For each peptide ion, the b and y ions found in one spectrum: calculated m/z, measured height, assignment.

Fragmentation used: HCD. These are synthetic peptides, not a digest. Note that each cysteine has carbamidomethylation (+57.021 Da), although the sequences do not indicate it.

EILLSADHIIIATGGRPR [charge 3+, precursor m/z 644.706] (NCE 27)
243.13 21 b(2)
272.17 1 y(2)
356.22 14 b(3)
469.30 2 b(4)
470.79 1 y(9)++
527.33 1 y(10)++
542.32 1 y(5)
595.86 12 y(11)++
645.38 3 b(12)++
653.37 8 y(12)++
688.89 20 y(13)++
732.41 100 y(14)++
788.95 64 y(15)++
845.49 68 y(16)++
940.57 1 y(9)

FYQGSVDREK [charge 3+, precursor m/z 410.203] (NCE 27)
147.11 12 y(1)
216.63 5 y(3)++
311.14 15 b(2)
323.68 8 y(5)++
367.20 12 y(6)++
395.71 66 y(7)++
432.26 27 y(3)
459.74 65 y(8)++
541.27 96 y(9)++
547.28 49 y(4)
646.35 19 y(5)
733.38 20 y(6)
790.41 100 y(7)
918.46 4 y(8)

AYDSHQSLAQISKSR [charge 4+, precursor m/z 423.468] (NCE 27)
175.12 5 y(1)
235.11 9 b(2)
239.14 5 y(4)++
262.15 5 y(2)
295.68 7 y(5)++
350.13 1 b(3)
359.71 6 y(6)++
390.25 10 y(3)
395.23 10 y(7)++
418.90 24 y(11)+++
447.91 29 y(12)+++
451.70 1 b(8)++
451.77 2 y(8)++
477.28 57 y(4)
486.25 100 y(13)+++
495.29 12 y(9)++
540.61 52 y(14)+++
559.32 16 y(10)++
590.36 32 y(5)
627.85 7 y(11)++
671.37 6 y(12)++
718.42 11 y(6)
728.88 4 y(13)++
789.46 6 y(7)
902.40 6 b(8)

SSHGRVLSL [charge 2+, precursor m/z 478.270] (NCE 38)
110.07 70 imm H
132.10 19 y(1)
175.07 7 b(2)
219.13 23 y(2)
263.13 22 b(5)++
312.13 5 b(3)
312.66 10 b(6)++
332.22 2 y(3)
369.21 10 b(7)++
391.24 48 y(7)++
412.72 3 b(8)++
434.75 6 y(8)++
525.25 16 b(5)
587.39 5 y(5)
624.32 11 b(6)
644.41 100 y(6)
737.41 6 b(7)
781.47 28 y(7)
824.44 2 b(8)

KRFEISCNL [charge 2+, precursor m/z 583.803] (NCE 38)
132.10 13 y(1)
246.14 17 y(2)
285.20 14 b(2)
337.70 9 b(5)++
381.22 11 b(6)++
406.18 4 y(3)
432.27 6 b(3)
461.23 9 b(7)++
518.26 7 b(8)++
561.31 100 b(4)
674.40 50 b(5)
761.43 44 b(6)
921.46 17 b(7)
1035.50 30 b(8)

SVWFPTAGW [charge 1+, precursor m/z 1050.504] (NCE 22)
187.11 1 b(2)
205.10 1 y(1)
262.12 1 y(2)
333.16 1 y(3)
373.19 9 b(3)
434.20 1 y(4)
520.26 9 b(4)
531.26 100 y(5)
617.31 2 b(5)
678.32 25 y(6)
718.36 3 b(6)
789.39 17 b(7)
846.41 9 b(8)
864.40 12 y(7)
963.47 1 y(8)

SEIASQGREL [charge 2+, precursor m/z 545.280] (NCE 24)
132.10 1 y(1)
217.08 67 b(2)
261.14 2 y(2)
330.17 46 b(3)
345.18 2 y(6)++
380.70 2 y(7)++
401.20 22 b(4)
415.21 1 b(8)++
417.25 3 y(3)
437.24 35 y(8)++
474.27 29 y(4)
479.73 8 b(9)++
488.24 9 b(5)
501.76 2 y(9)++
602.33 20 y(5)
616.29 4 b(6)
673.32 1 b(7)
689.36 79 y(6)
760.39 100 y(7)
829.42 6 b(8)
873.48 45 y(8)
958.46 5 b(9)

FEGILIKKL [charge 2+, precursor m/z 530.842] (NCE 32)
132.10 22 y(1)
260.20 47 y(2)
277.12 90 b(2)
334.14 71 b(3)
388.29 70 y(3)
392.79 15 y(7)++
447.22 14 b(4)
457.31 13 y(8)++
501.38 30 y(4)
560.31 11 b(5)
614.46 55 y(5)
727.54 7 y(6)
784.57 100 y(7)
913.61 32 y(8)